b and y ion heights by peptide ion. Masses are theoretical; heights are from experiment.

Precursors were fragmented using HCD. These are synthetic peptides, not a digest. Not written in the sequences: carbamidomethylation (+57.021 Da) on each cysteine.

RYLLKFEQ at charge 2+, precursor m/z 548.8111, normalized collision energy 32
147.076;81%[y1+]  276.119;14%[y2+]  320.172;5%[b2+]  411.255;27%[b6++]  423.187;10%[y3+]  433.256;17%[b3+]  475.777;45%[b7++]  546.340;89%[b4+]
551.282;11%[y4+]  664.366;5%[y5+]  674.435;100%[b5+]  821.503;36%[b6+]  940.514;2%[y7+]  950.546;52%[b7+]

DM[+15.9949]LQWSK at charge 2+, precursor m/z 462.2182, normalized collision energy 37
147.113;65%[y1+]  234.145;84%[y2+]  263.070;93%[b2+]  376.154;13%[b3+]  420.224;100%[y3+]  504.212;1%[b4+]  548.283;30%[y4+]  661.367;52%[y5+]

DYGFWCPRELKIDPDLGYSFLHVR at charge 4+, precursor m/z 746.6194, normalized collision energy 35
175.119;65%[y1+]  206.127;12%[y3++]  262.669;12%[y4++]  274.187;29%[y2+]  279.098;94%[b2+]  336.119;100%[b3+]  336.203;6%[y5++]  379.719;24%[y6++]
411.246;65%[y3+]  461.251;12%[y7++]  483.187;12%[b4+]  489.761;12%[y8++]  524.330;47%[y4+]  546.303;18%[y9++]  652.343;71%[y11++]  671.399;41%[y5+]
709.857;6%[y12++]  719.060;6%[y18+++]  758.431;82%[y6+]  772.404;12%[y19+++]  834.430;18%[y20+++]  883.453;6%[y21+++]  902.460;35%[y22+++]  921.494;29%[y7+]
978.516;65%[y8+]  1091.600;24%[y9+]  1206.627;6%[y10+]  1303.679;18%[y11+]

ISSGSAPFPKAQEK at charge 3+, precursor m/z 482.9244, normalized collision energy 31
147.113;8%[y1+]  201.123;27%[b2+]  276.155;5%[y2+]  350.703;7%[y6++]  404.214;3%[y3+]  424.237;4%[y7++]  472.764;51%[y8++]  475.251;11%[y4+]
508.282;19%[y9++]  551.798;9%[y10++]  580.309;24%[y11++]  603.346;3%[y5+]  623.825;54%[y12++]  667.341;60%[y13++]  700.399;68%[y6+]  847.467;12%[y7+]
944.520;100%[y8+]  1015.557;10%[y9+]  1102.589;2%[y10+]  1159.611;3%[y11+]

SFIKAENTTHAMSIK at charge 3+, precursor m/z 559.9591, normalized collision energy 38
147.113;85%[y1+]  235.108;100%[b2+]  260.197;20%[y2+]  343.686;15%[y6++]  347.229;26%[y3+]  348.192;9%[b3+]  394.210;6%[y7++]  444.734;3%[y8++]
478.269;25%[y4+]  501.755;5%[y9++]  547.324;6%[b5+]  549.307;39%[y5+]  565.285;28%[b10++]  566.277;13%[y10++]  600.804;21%[b11++]  601.795;16%[y11++]
665.843;24%[y12++]  676.366;8%[b6+]  686.365;34%[y6+]  722.385;6%[y13++]  787.413;19%[y7+]  790.409;6%[b7+]  888.461;13%[y8+]  891.457;4%[b8+]
992.505;8%[b9+]  1002.504;14%[y9+]  1131.546;9%[y10+]  1202.583;14%[y11+]

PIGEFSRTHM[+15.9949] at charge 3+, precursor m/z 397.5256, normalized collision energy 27
166.053;28%[y1+]  211.144;11%[b2+]  268.166;2%[b3+]  303.112;4%[y2+]  324.150;1%[y5++]  397.208;4%[b4+]  397.684;14%[y6++]  404.160;3%[y3+]
462.206;7%[y7++]  490.716;100%[y8++]  513.262;5%[b9++]  547.258;52%[y9++]  560.261;3%[y4+]  647.293;12%[y5+]  794.361;14%[y6+]  888.457;2%[b8+]
923.404;2%[y7+]  980.425;10%[y8+]

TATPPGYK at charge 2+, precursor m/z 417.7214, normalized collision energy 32
147.113;19%[y1+]  173.092;76%[b2+]  274.140;10%[b3+]  281.155;23%[y5++]  310.176;8%[y2+]  331.679;2%[y6++]  367.198;11%[y3+]  464.250;78%[y4+]
561.303;100%[y5+]  662.351;34%[y6+]  733.388;6%[y7+]

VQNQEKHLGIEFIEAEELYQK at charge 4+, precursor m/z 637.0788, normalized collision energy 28
147.113;10%[y1+]  228.134;16%[b2+]  275.171;10%[y2+]  276.163;2%[y4++]  342.177;3%[b3+]  405.206;3%[y6++]  426.226;2%[b11+++]  438.235;25%[y3+]
440.724;3%[y7++]  475.249;3%[b12+++]  517.773;3%[b9++]  551.319;18%[y4+]  555.958;3%[b14+++]  574.315;8%[b10++]  638.836;46%[b11++]  680.361;28%[y5+]
703.360;7%[b18+++]  712.370;100%[b12++]  768.912;33%[b13++]  809.404;28%[y6+]  833.433;34%[b14++]  841.438;2%[y14++]  864.432;2%[b7+]  868.952;11%[b15++]
880.441;36%[y7+]  933.473;7%[b16++]  977.516;2%[b8+]  997.995;11%[b17++]  1009.484;24%[y8+]  1054.537;2%[b18++]

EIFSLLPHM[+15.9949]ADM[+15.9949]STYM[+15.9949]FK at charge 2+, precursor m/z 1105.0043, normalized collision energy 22
243.134;3%[b2+]  294.181;3%[y2+]  441.217;3%[y3+]  590.318;23%[b5+]  703.403;34%[b6+]  753.807;37%[y12++]  810.349;18%[y13++]  866.891;5%[y14++]
910.407;9%[y15++]  939.395;18%[y7+]  983.941;17%[y16++]  1125.459;4%[y9+]  1270.614;10%[b11+]  1272.495;5%[y10+]  1409.553;8%[y11+]  1506.606;100%[y12+]
1619.690;10%[y13+]

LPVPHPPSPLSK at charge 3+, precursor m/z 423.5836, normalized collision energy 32
147.113;5%[y1+]  211.144;5%[b2+]  234.145;8%[y2+]  314.687;1%[y6++]  363.213;24%[y7++]  431.743;9%[y8++]  444.282;8%[y4+]  480.269;21%[y9++]
529.803;4%[y10++]  531.314;3%[y5+]  544.324;1%[b5+]  578.330;5%[y11++]  628.366;14%[y6+]  725.419;100%[y7+]  862.478;3%[y8+]  959.531;10%[y9+]

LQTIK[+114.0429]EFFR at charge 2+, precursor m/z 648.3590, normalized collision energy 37
175.119;20%[y1+]  242.150;34%[b2+]  322.187;11%[y2+]  343.198;12%[b3+]  420.722;4%[y5++]  469.256;24%[y3+]  477.264;4%[y6++]  598.298;36%[y4+]
840.436;57%[y5+]  953.520;34%[y6+]  1054.568;100%[y7+]  1182.627;5%[y8+]